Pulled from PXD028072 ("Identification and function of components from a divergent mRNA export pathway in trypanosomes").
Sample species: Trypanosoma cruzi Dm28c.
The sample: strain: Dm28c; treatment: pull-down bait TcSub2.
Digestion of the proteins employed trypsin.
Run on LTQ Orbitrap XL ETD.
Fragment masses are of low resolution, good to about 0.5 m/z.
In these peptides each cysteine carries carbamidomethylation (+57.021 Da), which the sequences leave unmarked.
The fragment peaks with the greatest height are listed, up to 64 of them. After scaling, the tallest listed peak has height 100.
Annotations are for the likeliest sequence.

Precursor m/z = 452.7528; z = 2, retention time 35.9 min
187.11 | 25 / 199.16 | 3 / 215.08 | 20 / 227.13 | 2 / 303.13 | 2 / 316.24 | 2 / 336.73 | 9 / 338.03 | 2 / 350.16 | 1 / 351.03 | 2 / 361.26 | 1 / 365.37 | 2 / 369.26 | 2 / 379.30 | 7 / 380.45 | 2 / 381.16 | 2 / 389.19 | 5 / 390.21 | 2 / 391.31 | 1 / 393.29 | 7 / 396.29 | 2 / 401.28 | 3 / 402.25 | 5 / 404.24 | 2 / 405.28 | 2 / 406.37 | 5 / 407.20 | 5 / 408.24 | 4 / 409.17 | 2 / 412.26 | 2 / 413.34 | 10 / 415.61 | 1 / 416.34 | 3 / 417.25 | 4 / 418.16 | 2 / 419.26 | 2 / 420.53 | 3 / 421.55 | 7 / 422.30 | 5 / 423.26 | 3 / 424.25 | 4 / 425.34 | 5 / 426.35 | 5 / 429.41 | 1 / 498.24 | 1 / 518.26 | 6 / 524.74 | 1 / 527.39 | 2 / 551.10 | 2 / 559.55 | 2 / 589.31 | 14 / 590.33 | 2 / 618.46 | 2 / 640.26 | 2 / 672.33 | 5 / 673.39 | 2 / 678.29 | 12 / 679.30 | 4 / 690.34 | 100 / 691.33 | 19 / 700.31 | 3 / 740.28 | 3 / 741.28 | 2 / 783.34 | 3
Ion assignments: 389.19 y3; 518.26 y4; 589.31 y5; 690.34 y6; 402.25 y7²⁺; 215.08 b2; 672.33 y6-H2O; 336.73 y6-H2O²⁺; 369.26 b4-H2O; 740.28 b7-H2O; 187.11 a2; 590.33 y5+i; 691.33 y6+i; 741.28 b7-H2O+i
Best hit: TLTAELEK
ID confidence: 0.99
Theoretical neutral mass: 903.4913 Da; Precursor mass error: -0.3 ppm; Intensity explained: 58%; Backbone bonds with an ion: 5 of 7; Stretches of unproven order: L6-K8